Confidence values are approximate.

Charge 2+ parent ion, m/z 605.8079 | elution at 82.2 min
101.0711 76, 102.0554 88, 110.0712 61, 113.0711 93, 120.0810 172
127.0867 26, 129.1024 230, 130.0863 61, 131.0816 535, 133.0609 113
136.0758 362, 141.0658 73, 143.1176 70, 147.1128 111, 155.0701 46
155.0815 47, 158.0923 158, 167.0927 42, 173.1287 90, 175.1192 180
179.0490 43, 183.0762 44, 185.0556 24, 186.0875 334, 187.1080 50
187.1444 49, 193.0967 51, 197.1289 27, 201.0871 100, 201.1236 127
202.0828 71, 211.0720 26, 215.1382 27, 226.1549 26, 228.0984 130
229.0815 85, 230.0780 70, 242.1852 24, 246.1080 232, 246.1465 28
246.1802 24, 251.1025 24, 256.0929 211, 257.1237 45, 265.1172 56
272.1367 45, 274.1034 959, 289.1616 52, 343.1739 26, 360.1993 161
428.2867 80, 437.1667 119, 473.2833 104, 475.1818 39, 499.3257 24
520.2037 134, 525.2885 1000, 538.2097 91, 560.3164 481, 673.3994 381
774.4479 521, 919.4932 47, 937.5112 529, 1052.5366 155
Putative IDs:
  [+57.0215]-TDYTLSIANR (prob. 85%)
PTMs: carbamidomethylation on the N-terminus
Monoisotopic mass: 1209.5990 Da
Share of listed intensity explained: 65%
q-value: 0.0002
Source protein: Serpin B12 (SERPINB12, Q96P63)
Residues: 108-117
Organism: Homo sapiens
Ion assignments:
  131.0816 a1
  136.0758 Imm-Y
  158.0923 y1-NH3
  173.1287 int. LS-CO
  175.1192 y1
  186.0875 int. AN
  187.1444 int. TL-CO
  197.1289 int. TL-H2O
  201.1236 int. LS
  215.1382 int. TL
  246.1080 a2
  256.0929 b2-H2O
  265.1172 int. YT
  272.1367 y2-NH3
  274.1034 b2
  289.1616 y2
  343.1739 y3-NH3
  360.1993 y3
  437.1667 b3
  473.2833 y4
  520.2037 b4-H2O
  538.2097 b4
  560.3164 y5
  673.3994 y6
  774.4479 y7
  919.4932 y8-H2O
  937.5112 y8
  1052.5366 y9

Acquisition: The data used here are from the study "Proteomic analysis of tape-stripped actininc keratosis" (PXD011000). This sample is of Homo sapiens origin. Sample details: material: skin stratum corneum (tape strip); clinical group: normal skin. The digest was prepared with trypsin. Acquisition details: instrument Q Exactive, fragmentation HCD.